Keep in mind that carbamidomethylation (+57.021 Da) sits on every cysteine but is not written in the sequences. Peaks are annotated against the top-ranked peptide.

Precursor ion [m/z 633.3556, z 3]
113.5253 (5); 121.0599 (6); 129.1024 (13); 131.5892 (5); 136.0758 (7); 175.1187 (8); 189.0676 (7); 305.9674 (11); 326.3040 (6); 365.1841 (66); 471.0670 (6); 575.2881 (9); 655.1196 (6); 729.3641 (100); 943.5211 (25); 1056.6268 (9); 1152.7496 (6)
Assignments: 175.1187: y(1) +R, 575.2881: y(6), 729.3641: y(8) +PG, 365.1841: y(8)++, 189.0676: b(2) +MG, 943.5211: b(9), 1056.6268: b(10) +I
Best hit: MGLVETKLAIIPGGGGTQR
Confidence in the match: 0.90
PTMs: none; Calculated monoisotopic mass: 1897.0455 Da; Precursor error: -0.3 ppm; Share of listed intensity explained: 76%; Bonds covered: 6 of 18; Observed mass: 1897.045 Da; Residues the ladder does not order: M1-G2, L3-A9, P12-G13, G14-Q18

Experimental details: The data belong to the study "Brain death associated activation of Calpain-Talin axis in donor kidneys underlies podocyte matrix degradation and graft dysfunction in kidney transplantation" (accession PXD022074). organism=Homo sapiens. Experimental condition: run type: fraction series; material: kidney cortex biopsy, pooled; fraction: gel slice 18. The sample was digested using trypsin. MS used: Q Exactive HF.